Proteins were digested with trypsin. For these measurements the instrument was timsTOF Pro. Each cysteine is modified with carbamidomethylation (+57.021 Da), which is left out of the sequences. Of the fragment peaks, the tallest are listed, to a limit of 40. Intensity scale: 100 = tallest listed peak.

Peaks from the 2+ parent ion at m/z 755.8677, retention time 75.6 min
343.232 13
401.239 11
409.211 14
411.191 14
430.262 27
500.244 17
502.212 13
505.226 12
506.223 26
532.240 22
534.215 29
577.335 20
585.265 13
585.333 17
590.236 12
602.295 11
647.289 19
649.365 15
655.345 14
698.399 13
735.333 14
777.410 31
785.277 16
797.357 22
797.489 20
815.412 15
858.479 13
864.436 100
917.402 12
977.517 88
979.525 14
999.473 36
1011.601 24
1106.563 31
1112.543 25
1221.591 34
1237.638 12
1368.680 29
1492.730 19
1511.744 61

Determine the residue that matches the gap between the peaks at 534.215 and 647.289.
Peak-to-peak difference 113.074; matches leucine or isoleucine (L/I), residue mass 113.084.

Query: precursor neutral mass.
1509.721 Da, calculated as (m/z − 1.00728) × 2.

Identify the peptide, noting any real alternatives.
AAFDELSEAFSPVK
Certainty: 99%

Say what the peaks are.
343.232 (y3); 430.262 (y4); 577.335 (y5); 777.410 (y7); 864.436 (y8); 977.517 (y9); 1106.563 (y10); 1221.591 (y11); 534.215 (b5); 647.289 (b6); 602.295 (y11-H2O²⁺); 506.223 (a5); 505.226 (int FDEL)